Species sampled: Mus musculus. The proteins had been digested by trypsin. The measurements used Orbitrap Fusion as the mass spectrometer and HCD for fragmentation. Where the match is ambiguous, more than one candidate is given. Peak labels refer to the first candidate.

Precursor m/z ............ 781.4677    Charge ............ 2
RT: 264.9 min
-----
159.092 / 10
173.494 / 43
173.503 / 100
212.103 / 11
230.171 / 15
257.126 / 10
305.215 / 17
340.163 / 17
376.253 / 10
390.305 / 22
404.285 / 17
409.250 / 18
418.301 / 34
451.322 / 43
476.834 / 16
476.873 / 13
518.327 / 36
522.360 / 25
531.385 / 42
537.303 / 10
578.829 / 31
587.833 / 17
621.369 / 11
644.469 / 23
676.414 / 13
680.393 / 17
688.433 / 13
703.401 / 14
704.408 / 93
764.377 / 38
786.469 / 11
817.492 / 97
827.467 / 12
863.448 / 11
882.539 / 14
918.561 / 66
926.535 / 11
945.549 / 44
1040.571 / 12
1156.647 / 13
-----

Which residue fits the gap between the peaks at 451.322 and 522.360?
The step is 71.038; alanine (A) has residue mass 71.037 and matches it.

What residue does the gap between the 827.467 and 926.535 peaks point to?
Gap: 99.068 | Match: valine (V) | Residue mass: 99.068

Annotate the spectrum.
intact tag 305.22; a_1+ 390.31; b_1+ 418.30; y_1+ 451.32; y_2+ 522.36; b_3+ 680.39; b_4+ 827.47; y_5+ 882.54; b_5+ 926.54; b_6+ 1040.57

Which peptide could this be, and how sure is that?
(tmtpro)-LFDFVNAK(tmtpro)
P(correct): 0.99